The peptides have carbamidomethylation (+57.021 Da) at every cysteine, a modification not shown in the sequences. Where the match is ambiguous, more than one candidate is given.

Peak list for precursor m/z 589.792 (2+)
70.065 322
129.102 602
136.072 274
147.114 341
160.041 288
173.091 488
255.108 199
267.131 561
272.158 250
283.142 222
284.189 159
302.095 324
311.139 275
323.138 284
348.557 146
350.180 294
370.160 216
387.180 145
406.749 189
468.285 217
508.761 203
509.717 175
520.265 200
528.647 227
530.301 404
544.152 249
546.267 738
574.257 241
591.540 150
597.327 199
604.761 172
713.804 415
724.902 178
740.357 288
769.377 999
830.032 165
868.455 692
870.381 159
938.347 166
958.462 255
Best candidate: YFVGDEALHK, very high
Modified residues: none | Chemical formula: C55H79N13O16 | Theoretical neutral mass: 1177.5768 Da | Intensity explained: 32% | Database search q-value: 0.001 | Source protein: Actin related protein T2 (ACTRT2, F7DVW3) | Position in protein: 56-65
Peak identities: 147.11 (y1), 468.29 (y4), 597.33 (y5), 769.38 (y7), 868.46 (y8), 311.14 (b2), 129.10 (y1-H2O), 283.14 (a2), 302.10 (internal GDE)

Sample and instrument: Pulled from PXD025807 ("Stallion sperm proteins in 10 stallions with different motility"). Biological source: Equus caballus. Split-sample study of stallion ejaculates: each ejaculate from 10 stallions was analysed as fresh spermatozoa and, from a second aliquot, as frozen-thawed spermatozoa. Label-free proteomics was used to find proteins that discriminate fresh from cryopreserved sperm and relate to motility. Sample details: material: spermatozoa; method: reversed-phase UHPLC, positive ESI, Q-TOF, auto MS/MS, label-free. The digestion used trypsin. The experiment used CID for fragmentation.